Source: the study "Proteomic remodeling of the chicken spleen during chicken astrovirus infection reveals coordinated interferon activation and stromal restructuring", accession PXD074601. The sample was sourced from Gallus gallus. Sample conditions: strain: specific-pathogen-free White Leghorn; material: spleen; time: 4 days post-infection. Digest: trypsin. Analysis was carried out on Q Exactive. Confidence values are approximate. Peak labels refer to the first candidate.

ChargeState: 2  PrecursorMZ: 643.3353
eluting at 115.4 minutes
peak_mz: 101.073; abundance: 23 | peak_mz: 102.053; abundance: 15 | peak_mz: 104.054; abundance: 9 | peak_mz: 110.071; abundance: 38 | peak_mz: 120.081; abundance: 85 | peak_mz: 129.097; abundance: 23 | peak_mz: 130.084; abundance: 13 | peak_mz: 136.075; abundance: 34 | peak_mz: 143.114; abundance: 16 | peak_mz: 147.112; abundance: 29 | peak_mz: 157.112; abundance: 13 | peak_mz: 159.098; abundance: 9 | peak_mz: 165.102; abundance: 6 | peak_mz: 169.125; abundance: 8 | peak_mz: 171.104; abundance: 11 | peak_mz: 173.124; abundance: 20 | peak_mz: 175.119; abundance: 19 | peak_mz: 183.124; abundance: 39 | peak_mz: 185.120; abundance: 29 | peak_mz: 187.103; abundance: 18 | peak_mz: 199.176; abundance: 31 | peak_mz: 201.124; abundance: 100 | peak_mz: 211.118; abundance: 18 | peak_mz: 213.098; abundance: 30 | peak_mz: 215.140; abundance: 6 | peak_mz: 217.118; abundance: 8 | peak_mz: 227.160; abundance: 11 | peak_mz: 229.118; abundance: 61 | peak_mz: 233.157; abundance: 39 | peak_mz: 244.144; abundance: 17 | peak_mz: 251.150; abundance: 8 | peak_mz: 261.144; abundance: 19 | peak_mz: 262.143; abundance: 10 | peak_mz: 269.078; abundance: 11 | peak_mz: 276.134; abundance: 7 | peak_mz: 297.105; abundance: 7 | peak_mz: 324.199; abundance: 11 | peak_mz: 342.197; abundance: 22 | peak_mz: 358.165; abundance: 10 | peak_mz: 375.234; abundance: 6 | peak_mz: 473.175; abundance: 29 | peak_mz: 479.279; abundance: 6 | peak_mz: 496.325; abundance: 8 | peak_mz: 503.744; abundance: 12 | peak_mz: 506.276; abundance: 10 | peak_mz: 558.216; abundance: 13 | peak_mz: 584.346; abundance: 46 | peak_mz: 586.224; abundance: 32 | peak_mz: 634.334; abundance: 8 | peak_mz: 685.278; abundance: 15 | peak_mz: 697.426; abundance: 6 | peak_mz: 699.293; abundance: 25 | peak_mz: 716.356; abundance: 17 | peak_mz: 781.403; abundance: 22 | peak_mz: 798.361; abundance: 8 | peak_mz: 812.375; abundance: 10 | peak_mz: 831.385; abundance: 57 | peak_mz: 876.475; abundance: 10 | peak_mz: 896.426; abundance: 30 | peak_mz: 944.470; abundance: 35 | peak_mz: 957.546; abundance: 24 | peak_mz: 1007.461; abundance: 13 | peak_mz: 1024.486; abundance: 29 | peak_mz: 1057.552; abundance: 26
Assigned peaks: 102.05 (a1) | 110.07 (imm. H) | 130.08 (y1-NH3) | 147.11 (y1) | 201.12 (a2) | 229.12 (b2) | 342.20 (b3) | 496.33 (y4) | 634.33 (precursor-H2O++) | 716.36 (y6) | 831.39 (y7) | 944.47 (y8) | 1057.55 (y9)
Rank 1: EVLIDC(+45.99)AHLVK (prob. 99%)
PTMs: methylthio (MMTS) blocking on C6
Precursor mass error: -0.8 ppm
Share of listed intensity explained: 31%
Cleavages seen: 6 of 10
Protein match: Coiled-coil domain-containing protein 25 (CCDC25, A0A8V0Y040)
Protein positions: 146-156
Taxon: Gallus gallus
Residues whose order the peaks leave open: E1-V2, C6-A7, H8-V10